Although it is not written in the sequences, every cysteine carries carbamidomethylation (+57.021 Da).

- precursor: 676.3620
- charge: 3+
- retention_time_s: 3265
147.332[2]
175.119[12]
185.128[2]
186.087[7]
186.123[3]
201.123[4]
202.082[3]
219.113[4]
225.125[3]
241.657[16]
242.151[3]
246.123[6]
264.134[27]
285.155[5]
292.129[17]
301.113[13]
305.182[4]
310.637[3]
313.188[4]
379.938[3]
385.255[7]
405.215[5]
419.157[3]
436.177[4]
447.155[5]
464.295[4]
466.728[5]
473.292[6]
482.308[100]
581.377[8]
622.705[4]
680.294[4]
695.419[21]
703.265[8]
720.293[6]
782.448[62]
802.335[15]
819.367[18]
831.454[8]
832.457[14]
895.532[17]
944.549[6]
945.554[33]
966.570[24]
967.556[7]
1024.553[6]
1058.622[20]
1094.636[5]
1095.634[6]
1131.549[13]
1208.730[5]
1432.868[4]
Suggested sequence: ANDYANAVLQALSNVPPLR at M+1 - highly likely
PTMs: none; Bond coverage: 13 of 18; Protein: Ubiquitin carboxyl-terminal hydrolase 39 (USP39, Q53GS9); Residues: 232-250; Protein's organism: Homo sapiens; Precursor neutral mass: 2026.064 Da (M+1 peak)
Annotated peaks: y1 at 175.119, int. AL at 185.128, b2 at 186.087, int. LS at 201.123, int. SN at 202.082, y4^2 at 241.657, int. LQ at 242.151, int. NAV at 285.155, b3 at 301.113, int. LQA at 313.188, y3 at 385.255, b4-17 at 447.155, y4-18 at 464.295, y4 at 482.308, y5 at 581.377, y6 at 695.419, b7-17 at 703.265, b7 at 720.293, y7 at 782.448, b8-17 at 802.335, b8 at 819.367, y8 at 895.532, y9 at 966.570, y10 at 1094.636, y10+i at 1095.634, b11 at 1131.549

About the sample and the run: organism=Homo sapiens. Sample conditions: run type: fraction series; strain: MHCC97H; material: cells; health: hepatocellular carcinoma; method: Q Exactive, data-dependent LC-MS/MS; fraction: fraction 19. Fragmentation by HCD.